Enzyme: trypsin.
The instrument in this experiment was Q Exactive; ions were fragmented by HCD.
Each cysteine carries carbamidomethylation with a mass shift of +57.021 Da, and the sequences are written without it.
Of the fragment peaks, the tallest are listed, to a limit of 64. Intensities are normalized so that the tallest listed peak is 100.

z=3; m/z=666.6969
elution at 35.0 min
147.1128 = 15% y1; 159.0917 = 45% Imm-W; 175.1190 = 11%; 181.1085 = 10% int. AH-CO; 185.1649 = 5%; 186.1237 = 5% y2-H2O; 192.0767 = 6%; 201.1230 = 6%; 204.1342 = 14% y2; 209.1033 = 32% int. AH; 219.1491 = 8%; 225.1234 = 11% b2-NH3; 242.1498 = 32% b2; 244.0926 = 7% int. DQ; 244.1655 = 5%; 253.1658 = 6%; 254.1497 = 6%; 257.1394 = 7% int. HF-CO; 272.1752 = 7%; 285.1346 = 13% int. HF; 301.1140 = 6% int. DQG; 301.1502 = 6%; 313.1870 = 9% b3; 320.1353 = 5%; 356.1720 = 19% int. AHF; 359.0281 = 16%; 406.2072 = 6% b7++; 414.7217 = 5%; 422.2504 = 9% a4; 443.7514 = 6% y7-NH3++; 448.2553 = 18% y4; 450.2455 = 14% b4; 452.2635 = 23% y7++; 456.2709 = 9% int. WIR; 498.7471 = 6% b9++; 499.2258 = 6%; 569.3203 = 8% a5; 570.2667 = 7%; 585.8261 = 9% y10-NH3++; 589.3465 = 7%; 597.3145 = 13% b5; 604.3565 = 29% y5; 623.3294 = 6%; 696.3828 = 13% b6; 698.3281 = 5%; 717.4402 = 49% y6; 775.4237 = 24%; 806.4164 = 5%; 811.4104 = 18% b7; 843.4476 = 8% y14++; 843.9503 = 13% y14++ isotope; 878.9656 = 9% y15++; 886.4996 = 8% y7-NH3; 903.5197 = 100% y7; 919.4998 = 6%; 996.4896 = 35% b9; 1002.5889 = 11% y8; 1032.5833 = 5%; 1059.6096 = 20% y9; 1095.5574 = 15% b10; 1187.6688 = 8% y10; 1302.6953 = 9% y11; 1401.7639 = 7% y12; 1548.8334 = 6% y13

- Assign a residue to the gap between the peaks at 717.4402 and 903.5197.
  It works out to 186.0795, which fits tryptophan (W) (residue mass 186.0793).

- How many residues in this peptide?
  It contains 17 residues.

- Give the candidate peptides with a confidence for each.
  IQAHFVDQGVWIRPFGK (very strong)
Likely also present: NSVILSFPQATR, 2+, precursor 666.87. Ions: y1 175.1190, b3 301.1502, y7 806.4164, y8 919.4998, y9 1032.5833